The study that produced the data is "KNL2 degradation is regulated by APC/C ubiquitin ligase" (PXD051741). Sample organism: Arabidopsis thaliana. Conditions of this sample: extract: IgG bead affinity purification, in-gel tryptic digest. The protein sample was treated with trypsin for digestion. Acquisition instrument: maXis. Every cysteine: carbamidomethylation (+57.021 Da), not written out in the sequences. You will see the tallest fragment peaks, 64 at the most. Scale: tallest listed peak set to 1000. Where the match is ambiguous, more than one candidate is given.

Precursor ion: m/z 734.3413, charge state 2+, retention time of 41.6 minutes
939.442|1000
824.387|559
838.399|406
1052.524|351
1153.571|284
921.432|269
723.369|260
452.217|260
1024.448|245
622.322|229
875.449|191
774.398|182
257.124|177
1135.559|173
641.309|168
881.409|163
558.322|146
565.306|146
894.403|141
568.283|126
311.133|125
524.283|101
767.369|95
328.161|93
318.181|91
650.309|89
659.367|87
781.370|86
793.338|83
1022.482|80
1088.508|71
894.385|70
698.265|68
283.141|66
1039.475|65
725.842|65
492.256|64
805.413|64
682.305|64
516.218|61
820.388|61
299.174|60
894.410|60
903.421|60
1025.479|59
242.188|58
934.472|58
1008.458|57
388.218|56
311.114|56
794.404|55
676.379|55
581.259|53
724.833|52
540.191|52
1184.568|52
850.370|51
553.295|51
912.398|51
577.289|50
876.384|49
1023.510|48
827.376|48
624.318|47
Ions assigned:
492.256 y4
516.218 b5-H2O
641.309 y11^2+
659.367 y6-NH3
676.379 y6
725.842 p-NH3^2+
805.413 y7
934.472 y8
1184.568 y10
Possible peptides:
#1 GEPYSEEAISVMR 90%
Mods: none
Error: -2.1 ppm
Share of listed intensity explained: 8%
Order not shown by the fragments: G1-E2, Y4-S5, A8-I9, S10-R13